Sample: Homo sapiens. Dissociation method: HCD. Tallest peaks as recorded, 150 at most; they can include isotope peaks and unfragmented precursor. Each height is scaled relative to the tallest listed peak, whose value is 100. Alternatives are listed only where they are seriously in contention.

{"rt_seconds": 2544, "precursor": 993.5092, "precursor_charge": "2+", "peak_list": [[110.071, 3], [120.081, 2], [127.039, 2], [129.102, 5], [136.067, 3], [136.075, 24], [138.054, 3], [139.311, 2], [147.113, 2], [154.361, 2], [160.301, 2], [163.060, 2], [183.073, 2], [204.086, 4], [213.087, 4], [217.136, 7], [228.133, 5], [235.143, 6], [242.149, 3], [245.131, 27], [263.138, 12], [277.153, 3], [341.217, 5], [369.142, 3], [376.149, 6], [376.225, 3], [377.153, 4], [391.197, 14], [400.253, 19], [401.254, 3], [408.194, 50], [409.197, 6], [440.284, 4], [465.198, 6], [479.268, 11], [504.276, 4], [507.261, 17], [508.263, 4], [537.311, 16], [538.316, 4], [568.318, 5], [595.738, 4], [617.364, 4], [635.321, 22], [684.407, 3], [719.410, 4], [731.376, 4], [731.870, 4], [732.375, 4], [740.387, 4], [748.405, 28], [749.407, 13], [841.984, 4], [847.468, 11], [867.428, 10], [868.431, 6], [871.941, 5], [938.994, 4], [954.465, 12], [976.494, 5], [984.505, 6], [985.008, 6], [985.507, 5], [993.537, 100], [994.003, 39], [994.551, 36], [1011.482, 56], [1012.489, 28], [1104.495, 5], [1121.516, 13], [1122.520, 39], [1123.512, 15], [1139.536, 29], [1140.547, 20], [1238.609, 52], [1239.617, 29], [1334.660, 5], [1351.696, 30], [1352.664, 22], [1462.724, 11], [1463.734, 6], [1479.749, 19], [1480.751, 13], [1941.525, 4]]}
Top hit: MLYVQLVQGSSNEHGPVK - firm
Calculated monoisotopic mass: 1985.0040 Da | Precursor error: -0.1 ppm | Cleavages seen: 12 of 17 | Protein match: Vascular endothelial growth factor D (VEGFD, O43915) | Organism: Homo sapiens | Observed mass: 1985.004 Da | Stretches of unproven order: M1-L2, S11-E13, G15-V17
Fragment assignments:
147.113,y1+
400.253,y4+
537.311,y5+
867.428,y8+
954.465,y9+
1011.482,y10+
1139.536,y11+
1238.609,y12+
1351.696,y13+
1479.749,y14+
740.387,y14++
245.131,b2+
408.194,b3+
507.261,b4+
635.321,b5+
748.405,b6+
847.468,b7+
129.102,y1-H2O+
1121.516,y11-H2O+
1122.520,y11-NH3+
1334.660,y13-NH3+
1462.724,y14-NH3+
731.376,b6-NH3+
217.136,a2+
479.268,a4+
984.505,p-H2O++
228.133,int. VQ
235.143,int. YV-CO
242.149,int. QL
263.138,int. YV
277.153,int. LY
341.217,int. VQL
376.225,int. LYV
391.197,int. YVQ
440.284,int. VQLV
504.276,int. LYVQ
110.071,imm H
136.075,imm Y
401.254,y4+ iso1
409.197,b3+ iso1
508.263,b4+ iso1
538.316,y5+ iso1
749.407,b6+ iso1
868.431,y8+ iso1
985.008,p-H2O++ iso1
985.507,p-H2O++ iso2
1012.489,y10+ iso1
1140.547,y11+ iso1
1239.617,y12+ iso1
1463.734,y14-NH3+ iso1
1480.751,y14+ iso1